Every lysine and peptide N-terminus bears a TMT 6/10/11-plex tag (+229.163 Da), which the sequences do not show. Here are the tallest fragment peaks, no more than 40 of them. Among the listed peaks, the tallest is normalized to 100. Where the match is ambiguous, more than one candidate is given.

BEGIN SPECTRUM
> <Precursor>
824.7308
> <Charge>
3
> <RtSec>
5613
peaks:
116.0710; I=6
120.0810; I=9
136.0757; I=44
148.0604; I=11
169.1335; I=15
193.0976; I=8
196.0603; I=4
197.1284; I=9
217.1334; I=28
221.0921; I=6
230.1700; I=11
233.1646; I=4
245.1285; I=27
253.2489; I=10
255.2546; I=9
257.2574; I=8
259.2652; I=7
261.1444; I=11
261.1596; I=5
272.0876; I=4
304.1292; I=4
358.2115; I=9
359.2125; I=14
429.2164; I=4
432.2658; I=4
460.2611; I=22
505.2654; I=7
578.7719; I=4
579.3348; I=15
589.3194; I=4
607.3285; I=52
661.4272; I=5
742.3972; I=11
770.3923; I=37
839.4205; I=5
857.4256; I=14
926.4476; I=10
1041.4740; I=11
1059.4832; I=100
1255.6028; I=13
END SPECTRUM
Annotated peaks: {"immonium F": 120.0810, "immonium Y": 136.0757, "y1": 148.0604, "PV-CO internal": 169.1335, "GY-CO internal": 193.0976, "PV internal": 197.1284, "PF-CO internal": 217.1334, "GY internal": 221.0921, "tag ion": 230.1700, "FL-CO internal": 233.1646, "PF internal": 245.1285, "y2": 261.1444, "FL internal": 261.1596, "PFL internal": 358.2115, "b1": 359.2125, "a2": 432.2658, "b2": 460.2611, "y4": 505.2654, "a3": 579.3348, "b3-H2O": 589.3194, "b3": 607.3285, "a4": 742.3972, "b4": 770.3923, "b5-H2O": 839.4205, "b5": 857.4256, "b6-H2O": 926.4476, "b7-H2O": 1041.4740, "b7": 1059.4832, "b9": 1255.6028}
Call: ETFYSSDPVIGYTDYPFLE [moderate] / ETFYSSDPVLGYTDYPFLE [very low]
The I/L forms fit the peaks equally well.
Observed mass: 2471.171 Da

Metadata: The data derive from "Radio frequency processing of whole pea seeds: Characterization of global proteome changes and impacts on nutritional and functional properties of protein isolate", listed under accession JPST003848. Sample: Lathyrus oleraceus subsp. oleraceus. Recorded for this sample: material: seed protein isolate. Digest: trypsin. Recorded on Q Exactive.